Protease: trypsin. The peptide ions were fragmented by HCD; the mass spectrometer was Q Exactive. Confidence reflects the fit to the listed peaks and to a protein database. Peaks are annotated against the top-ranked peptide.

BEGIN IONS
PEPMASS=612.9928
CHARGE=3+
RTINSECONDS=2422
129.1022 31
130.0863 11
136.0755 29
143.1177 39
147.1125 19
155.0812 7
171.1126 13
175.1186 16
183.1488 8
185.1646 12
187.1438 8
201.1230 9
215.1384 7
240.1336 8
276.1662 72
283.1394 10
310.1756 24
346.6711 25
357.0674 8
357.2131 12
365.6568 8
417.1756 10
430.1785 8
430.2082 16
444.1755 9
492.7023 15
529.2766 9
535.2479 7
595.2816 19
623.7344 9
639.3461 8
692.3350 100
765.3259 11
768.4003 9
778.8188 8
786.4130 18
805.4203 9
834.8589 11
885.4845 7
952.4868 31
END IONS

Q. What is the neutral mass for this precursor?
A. Subtract 1.00728 from the m/z and multiply the result by 3: 1835.957 Da.

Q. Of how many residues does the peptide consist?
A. 16 residues long.

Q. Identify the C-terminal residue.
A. Arginine, R.

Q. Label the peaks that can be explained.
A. 175.1186 y1, 276.1662 y2, 595.2816 y5, 692.3350 y6, 346.6711 y6^2, 805.4203 y7, 952.4868 y8, 357.2131 b3, 639.3461 b6, 786.4130 b7, 885.4845 b8, 240.1336 b2-H2O, 768.4003 b7-H2O, 155.0812 int PG, 283.1394 int PAN, 417.1756 int PGFD, 430.2082 int PANF, 529.2766 int PANFV

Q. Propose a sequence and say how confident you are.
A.
* EKVPANFVFLPGFDTR (confidence 0.99)